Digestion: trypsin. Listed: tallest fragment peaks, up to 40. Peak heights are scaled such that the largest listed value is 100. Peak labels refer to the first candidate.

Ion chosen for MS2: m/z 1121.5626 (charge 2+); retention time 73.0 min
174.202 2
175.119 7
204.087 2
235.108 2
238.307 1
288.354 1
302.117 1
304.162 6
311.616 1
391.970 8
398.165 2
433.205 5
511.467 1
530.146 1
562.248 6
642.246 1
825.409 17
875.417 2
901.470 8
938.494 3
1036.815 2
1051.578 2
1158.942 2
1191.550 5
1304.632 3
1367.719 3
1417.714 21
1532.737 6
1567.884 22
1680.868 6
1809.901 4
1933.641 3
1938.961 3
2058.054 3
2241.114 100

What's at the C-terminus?
That is arginine (R).

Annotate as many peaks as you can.
1417.714 -> y12; 825.409 -> b7; 901.470 -> y15^2; 175.119 -> y1; 304.162 -> y2; 1532.737 -> y13; 1680.868 -> b15; 562.248 -> y4; 1191.550 -> y10; 433.205 -> y3; 1367.719 -> b12; 1304.632 -> y11; 1938.961 -> b17; 938.494 -> b8; 875.417 -> y7; 1051.578 -> b9

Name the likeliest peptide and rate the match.
(pyro)-QLTDRIDLLTSQLAEEEER
Confidence in the match: 99%

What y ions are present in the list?
y1, y2, y3, y4, y7, y10, y11, y12, y13 and y15.

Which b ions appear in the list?
b7, b8, b9, b12, b15 and b17.

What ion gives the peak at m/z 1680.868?
m/z 1680.868 is assigned as b15, that is, the first 15 residues (QLTDRIDLLTSQLAE), charge 1+.